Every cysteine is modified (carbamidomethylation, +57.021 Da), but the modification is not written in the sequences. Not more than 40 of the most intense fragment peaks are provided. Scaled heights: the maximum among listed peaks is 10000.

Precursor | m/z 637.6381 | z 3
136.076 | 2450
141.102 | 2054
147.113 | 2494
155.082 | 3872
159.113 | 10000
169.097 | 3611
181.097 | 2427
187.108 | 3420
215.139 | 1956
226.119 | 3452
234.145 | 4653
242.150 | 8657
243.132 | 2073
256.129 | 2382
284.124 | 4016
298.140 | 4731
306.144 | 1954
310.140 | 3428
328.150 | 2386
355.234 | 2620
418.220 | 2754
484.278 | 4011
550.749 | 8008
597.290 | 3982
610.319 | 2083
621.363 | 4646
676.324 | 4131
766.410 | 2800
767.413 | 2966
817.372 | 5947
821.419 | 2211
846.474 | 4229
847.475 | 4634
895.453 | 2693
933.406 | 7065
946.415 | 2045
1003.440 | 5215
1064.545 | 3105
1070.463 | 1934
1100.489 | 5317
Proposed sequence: LQIEPTEPGEGYSFESK [99%]
Mods: none
Formula: C85H127N19O31
Monoisotopic mass: 1909.8945 Da
Bond coverage: 10 of 16
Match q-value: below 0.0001
Protein: Elongation factor G (fusA, A1B023)
Location: 527-543
Measured neutral mass: 1909.892 Da
Residues whose order the peaks leave open: L1-Q2, P5-E7, G11-Y12, S13-E15
Fragment annotation:
m/z 136.076: Imm-Y
m/z 147.113: y1
m/z 234.145: y2
m/z 242.150: b2
m/z 284.124: int(EPG)
m/z 310.140: int(EPT-H2O)
m/z 328.150: int(EPT)
m/z 355.234: b3
m/z 484.278: b4
m/z 550.749: y10 2+
m/z 597.290: y5
m/z 817.372: y7
m/z 946.415: y8
m/z 1003.440: y9
m/z 1100.489: y10
Probable co-eluting peptide: LPLPAEPQPAEGVTYAQK (3+), giving y5 610.319, b6 621.363, y7 766.410, b8 846.474, y8 895.453

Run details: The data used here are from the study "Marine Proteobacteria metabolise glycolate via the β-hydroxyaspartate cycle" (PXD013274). The material is from Paracoccus denitrificans PD1222. Sample conditions: strain: PD1222; material: cells; time: mid-exponential phase; extract: SDS lysate, tryptic peptides (SP3). Proteolytic enzyme: trypsin. Acquisition instrument: Q Exactive.